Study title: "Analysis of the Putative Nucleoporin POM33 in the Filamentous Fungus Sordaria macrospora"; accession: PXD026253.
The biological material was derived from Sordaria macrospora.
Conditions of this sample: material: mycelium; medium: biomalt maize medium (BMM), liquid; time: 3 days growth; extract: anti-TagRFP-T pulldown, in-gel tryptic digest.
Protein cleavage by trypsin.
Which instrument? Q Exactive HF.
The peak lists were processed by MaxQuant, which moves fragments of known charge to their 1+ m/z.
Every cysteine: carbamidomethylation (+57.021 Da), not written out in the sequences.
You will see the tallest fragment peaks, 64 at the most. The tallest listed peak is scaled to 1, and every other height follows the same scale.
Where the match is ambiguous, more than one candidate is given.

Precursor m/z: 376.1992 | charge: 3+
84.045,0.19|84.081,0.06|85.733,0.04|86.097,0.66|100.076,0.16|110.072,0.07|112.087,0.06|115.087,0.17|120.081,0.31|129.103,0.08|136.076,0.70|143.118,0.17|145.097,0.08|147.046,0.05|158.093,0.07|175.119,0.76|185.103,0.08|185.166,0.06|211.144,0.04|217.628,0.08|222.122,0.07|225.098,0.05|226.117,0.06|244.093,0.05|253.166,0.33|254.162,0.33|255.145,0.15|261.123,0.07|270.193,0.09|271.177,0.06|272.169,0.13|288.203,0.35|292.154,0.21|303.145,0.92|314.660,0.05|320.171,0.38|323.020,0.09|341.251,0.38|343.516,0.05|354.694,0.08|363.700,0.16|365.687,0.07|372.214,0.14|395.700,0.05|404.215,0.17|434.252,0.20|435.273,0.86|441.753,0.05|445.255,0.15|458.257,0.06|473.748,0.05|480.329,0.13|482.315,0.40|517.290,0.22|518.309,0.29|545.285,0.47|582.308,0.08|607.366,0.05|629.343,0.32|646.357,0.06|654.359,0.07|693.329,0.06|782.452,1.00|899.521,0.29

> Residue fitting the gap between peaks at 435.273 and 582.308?
Spacing 147.035 -> methionine (M) with oxidation, residue mass 147.035.

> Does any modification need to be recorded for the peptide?
Yes, modified as follows: oxidation on M5.

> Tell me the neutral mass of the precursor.
With 1.00728 as the proton mass, (m/z − 1.00728) × 3 = 1125.576 Da.

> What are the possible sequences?
YRPQM[Oxidation]FIR 0.99

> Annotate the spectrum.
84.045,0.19 imm Q-NH3|84.081,0.06 none|85.733,0.04 none|86.097,0.66 imm L/I|100.076,0.16 none|110.072,0.07 none|112.087,0.06 imm R-NH3|115.087,0.17 none|120.081,0.31 imm F|129.103,0.08 none|136.076,0.70 imm Y|143.118,0.17 none|145.097,0.08 none|147.046,0.05 none|158.093,0.07 y1-NH3|175.119,0.76 y1|185.103,0.08 none|185.166,0.06 none|211.144,0.04 none|217.628,0.08 none|222.122,0.07 none|225.098,0.05 none|226.117,0.06 int. PQ|244.093,0.05 none|253.166,0.33 none|254.162,0.33 int. RP|255.145,0.15 none|261.123,0.07 none|270.193,0.09 y2-H2O|271.177,0.06 y2-NH3|272.169,0.13 none|288.203,0.35 y2|292.154,0.21 none|303.145,0.92 b2-NH3|314.660,0.05 none|320.171,0.38 b2|323.020,0.09 none|341.251,0.38 none|343.516,0.05 none|354.694,0.08 none|363.700,0.16 none|365.687,0.07 none|372.214,0.14 y6-CH4SO++|395.700,0.05 y6-NH3++|404.215,0.17 y6++|434.252,0.20 none|435.273,0.86 y3|441.753,0.05 none|445.255,0.15 none|458.257,0.06 none|473.748,0.05 y7-NH3++|480.329,0.13 none|482.315,0.40 none|517.290,0.22 a4|518.309,0.29 y4-CH4SO|545.285,0.47 b4|582.308,0.08 y4|607.366,0.05 none|629.343,0.32 none|646.357,0.06 none|654.359,0.07 none|693.329,0.06 none|782.452,1.00 none|899.521,0.29 y7-CH4SO

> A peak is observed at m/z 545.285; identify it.
The annotation at m/z 545.285 is b4, which stands for the first 4 residues (YRPQ), charge 1+.

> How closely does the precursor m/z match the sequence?
Since the calculated m/z is 376.1991, the error works out to +0.4 ppm.

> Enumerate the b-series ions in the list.
b2 and b4.